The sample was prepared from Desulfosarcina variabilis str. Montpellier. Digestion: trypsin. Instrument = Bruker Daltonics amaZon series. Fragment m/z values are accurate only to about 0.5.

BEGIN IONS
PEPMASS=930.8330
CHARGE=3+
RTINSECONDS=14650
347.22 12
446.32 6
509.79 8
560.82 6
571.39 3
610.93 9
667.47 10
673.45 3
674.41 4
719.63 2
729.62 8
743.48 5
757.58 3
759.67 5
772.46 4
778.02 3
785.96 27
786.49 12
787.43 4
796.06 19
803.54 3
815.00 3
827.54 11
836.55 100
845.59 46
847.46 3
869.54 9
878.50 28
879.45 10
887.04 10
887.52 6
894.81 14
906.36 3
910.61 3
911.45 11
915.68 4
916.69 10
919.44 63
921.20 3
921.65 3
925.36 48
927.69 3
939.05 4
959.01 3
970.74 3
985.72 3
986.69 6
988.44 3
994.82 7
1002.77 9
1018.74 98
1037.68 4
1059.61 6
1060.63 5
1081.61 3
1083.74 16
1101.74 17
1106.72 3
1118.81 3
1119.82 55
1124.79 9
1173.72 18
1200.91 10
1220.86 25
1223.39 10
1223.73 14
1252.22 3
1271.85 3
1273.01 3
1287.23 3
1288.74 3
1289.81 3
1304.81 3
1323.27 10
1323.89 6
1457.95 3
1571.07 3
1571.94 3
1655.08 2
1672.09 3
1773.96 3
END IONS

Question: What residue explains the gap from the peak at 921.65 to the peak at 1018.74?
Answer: Here the gap is 97.09, a match for proline (P) with its residue mass of 97.05.

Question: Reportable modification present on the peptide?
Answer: Negative.

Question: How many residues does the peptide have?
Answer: It contains 26 residues.

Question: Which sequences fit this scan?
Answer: {"TDITLEELSVVADAITTPYQAIVEAK": "firm"}

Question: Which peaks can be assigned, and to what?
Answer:
  836.55 b16++
  1018.74 y9
  1119.82 y10
  845.59 y16++
  785.96 b15++
  1220.86 y11
  796.06 y15++
  1101.74 b10
  1083.74 b10-H2O
  347.22 y3
  827.54 b16-H2O++
  887.04 b17++
  667.47 y12++
  1200.91 b11
  610.93 y11++
  1002.77 b9
  729.62 b14++
  446.32 y4
  915.68 b8
  1271.85 b12
  1571.07 b15
  1457.95 b14
  1571.94 b15 isotope
  1273.01 b12 isotope
  921.65 y8
  673.45 b6

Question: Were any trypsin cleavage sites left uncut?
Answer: Count: 0.

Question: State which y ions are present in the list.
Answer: y3, y4, y8, y9, y10, y11, y12, y15 and y16.

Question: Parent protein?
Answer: Dehydrogenase (DSCO28_32420, A0A5K7ZN07, Desulfosarcina ovata), residues 147 to 172.